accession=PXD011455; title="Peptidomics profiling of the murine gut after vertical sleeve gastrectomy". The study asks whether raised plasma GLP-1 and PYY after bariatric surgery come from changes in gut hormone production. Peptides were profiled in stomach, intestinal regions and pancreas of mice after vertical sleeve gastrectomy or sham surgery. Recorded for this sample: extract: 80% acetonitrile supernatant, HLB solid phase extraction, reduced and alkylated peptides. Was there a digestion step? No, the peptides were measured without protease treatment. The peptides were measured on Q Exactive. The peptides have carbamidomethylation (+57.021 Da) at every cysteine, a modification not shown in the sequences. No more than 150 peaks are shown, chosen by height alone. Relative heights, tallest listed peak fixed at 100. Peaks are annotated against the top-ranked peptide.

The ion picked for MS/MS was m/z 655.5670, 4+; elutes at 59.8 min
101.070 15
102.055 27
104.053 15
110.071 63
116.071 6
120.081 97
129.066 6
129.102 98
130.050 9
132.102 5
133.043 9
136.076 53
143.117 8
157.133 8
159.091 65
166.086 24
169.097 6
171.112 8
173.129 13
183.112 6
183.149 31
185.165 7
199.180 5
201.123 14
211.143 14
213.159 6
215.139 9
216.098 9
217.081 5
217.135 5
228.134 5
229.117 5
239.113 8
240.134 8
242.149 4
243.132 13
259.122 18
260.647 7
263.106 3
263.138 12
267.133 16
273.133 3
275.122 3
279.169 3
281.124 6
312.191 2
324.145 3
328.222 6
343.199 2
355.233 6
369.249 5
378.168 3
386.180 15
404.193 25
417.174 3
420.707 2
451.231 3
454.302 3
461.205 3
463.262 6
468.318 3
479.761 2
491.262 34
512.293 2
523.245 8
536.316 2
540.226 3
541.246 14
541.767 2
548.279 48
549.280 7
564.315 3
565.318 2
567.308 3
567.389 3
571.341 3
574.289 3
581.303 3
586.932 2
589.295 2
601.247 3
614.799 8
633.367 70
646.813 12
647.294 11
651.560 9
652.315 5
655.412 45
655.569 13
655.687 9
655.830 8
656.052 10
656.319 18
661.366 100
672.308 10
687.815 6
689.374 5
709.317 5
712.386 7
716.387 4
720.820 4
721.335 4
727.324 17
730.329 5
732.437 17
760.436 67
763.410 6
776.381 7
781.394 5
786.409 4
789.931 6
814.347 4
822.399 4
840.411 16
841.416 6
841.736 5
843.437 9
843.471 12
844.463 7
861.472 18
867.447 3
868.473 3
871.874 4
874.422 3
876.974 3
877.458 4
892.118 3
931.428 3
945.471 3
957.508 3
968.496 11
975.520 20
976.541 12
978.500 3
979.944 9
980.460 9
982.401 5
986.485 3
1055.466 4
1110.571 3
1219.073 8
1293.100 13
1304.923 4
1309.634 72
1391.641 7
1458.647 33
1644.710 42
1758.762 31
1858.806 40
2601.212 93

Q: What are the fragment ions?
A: 102.06 is imm. E, 104.05 is imm. M, 110.07 is imm. H, 120.08 is imm. F, 159.09 is imm. W, 166.09 is y(1), 183.15 is a(2), 211.14 is b(2), 267.13 is y(2), 312.19 is a(3), 328.22 is internal-IIT, 386.18 is y(3)-H2O, 404.19 is y(3), 420.71 is y(6)^2, 461.21 is internal-WHH, 523.25 is y(4)-H2O, 541.25 is y(4), 565.32 is internal-KIWH, 574.29 is internal-IWHH, 581.30 is b(10)^2, 586.93 is y(13)^3, 614.80 is y(9)^2, 672.31 is y(10)^2, 687.82 is b(12)-NH3^2, 709.32 is y(5)-H2O, 720.82 is y(11)-H2O^2, 727.32 is y(5), 732.44 is a(7), 760.44 is b(7), 814.35 is y(12)-NH3^2, 822.40 is y(6)-H2O, 840.41 is y(6), 841.42 is y(6) iso1, 843.47 is b(8)-H2O, 861.47 is b(8), 957.51 is b(9)-H2O, 968.50 is y(7), 975.52 is b(9), 1219.07 is b(20)-NH3^2, 1391.64 is b(12), 1458.65 is y(11), 1644.71 is y(12), 1758.76 is y(13)

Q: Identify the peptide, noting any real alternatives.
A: PIEHGIITNWDDMEKIWHHTF (high)